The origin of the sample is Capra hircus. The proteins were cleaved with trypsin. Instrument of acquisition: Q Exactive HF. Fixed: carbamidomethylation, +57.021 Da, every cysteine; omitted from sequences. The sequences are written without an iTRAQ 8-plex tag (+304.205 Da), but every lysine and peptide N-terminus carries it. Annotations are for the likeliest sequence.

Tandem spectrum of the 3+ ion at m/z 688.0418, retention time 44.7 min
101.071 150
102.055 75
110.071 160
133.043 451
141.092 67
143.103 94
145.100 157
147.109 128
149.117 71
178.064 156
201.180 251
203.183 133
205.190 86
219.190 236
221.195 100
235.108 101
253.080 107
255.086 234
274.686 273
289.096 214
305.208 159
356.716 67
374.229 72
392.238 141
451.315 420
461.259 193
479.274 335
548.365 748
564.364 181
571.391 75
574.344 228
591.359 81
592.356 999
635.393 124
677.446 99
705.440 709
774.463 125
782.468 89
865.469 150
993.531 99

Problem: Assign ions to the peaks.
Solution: 451.32 -> y1+ +K | 548.37 -> y2+ +P | 274.69 -> y2++ | 635.39 -> y3+ +S | 782.47 -> y4+ +F | 392.24 -> b1+ +S | 479.27 -> b2+ +S | 592.36 -> b3+ +L | 705.44 -> b4+ +I | 865.47 -> b5+ +C | 993.53 -> b6+ +Q | 461.26 -> b2-H2O+ | 574.34 -> b3-H2O+ | 564.36 -> a3+ | 677.45 -> a4+ | 235.11 -> internal FS | 289.10 -> internal CQ | 101.07 -> imm Q | 133.04 -> imm C(cam) | 305.21 -> tag ion

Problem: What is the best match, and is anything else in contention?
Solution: {"SSLICQATDFSPK": "99%"}

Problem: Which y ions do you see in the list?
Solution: y1, y2, y3 and y4.

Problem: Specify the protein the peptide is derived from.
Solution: Ig mu chain C region (A0A452EPC6), residues 267 to 279; it is shared, with other genes numbering 3.

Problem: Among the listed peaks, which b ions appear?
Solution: b1, b2, b3, b4, b5 and b6.

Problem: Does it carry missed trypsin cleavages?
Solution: Missed cleavages: none.